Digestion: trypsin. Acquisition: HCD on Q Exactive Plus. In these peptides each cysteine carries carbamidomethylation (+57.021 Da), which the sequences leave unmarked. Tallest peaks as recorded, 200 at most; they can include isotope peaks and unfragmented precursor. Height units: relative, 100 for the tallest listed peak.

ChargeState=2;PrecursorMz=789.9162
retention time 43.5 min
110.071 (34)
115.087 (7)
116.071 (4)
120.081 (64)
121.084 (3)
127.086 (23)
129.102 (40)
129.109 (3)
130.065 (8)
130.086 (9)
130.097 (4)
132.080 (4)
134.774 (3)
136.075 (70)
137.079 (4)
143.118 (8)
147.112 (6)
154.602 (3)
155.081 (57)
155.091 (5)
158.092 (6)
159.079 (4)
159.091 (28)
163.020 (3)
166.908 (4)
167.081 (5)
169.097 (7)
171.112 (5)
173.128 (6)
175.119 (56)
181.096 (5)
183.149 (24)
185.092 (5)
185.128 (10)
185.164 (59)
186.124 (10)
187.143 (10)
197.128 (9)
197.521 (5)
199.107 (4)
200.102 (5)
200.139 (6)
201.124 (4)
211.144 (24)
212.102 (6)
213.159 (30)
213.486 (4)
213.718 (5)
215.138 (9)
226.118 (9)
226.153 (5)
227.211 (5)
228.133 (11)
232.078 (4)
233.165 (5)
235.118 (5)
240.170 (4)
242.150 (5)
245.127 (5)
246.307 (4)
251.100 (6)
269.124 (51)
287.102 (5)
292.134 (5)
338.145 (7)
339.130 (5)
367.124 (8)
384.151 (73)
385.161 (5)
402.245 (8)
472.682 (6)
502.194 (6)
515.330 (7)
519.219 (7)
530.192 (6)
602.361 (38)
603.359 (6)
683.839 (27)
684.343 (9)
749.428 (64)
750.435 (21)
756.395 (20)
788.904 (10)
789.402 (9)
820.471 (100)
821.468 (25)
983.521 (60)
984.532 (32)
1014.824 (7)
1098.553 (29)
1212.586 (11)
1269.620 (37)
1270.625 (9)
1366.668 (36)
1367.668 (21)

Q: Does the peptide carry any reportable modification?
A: No, there is none to report.

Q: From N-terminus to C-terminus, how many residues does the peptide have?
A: 14 residues long.

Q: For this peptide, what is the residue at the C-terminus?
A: R, arginine.

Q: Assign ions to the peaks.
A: 175.119 y1, 402.245 y3, 515.330 y4, 602.361 y5, 749.428 y6, 820.471 y7, 983.521 y8, 1098.553 y9, 1212.586 y10, 1269.620 y11, 1366.668 y12, 683.839 y12^2+, 213.159 b2, 158.092 y1-NH3, 185.164 a2, 127.086 internal PG-CO, 155.081 internal PG, 173.128 internal SI-CO, 197.128 internal VP, 200.139 internal IN-CO, 201.124 internal SI, 228.133 internal IN, 269.124 internal PGN, 384.151 internal PGND, 120.081 imm. F, 136.075 imm. Y, 121.084 imm. F M+1, 137.079 imm. Y M+1, 603.359 y5 M+1, 684.343 y12^2+ M+1, 750.435 y6 M+1, 821.468 y7 M+1, 984.532 y8 M+1, 1270.625 y11 M+1, 1367.668 y12 M+1

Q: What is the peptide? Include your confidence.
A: LVPGNDYAFSINLR
Probability: 0.99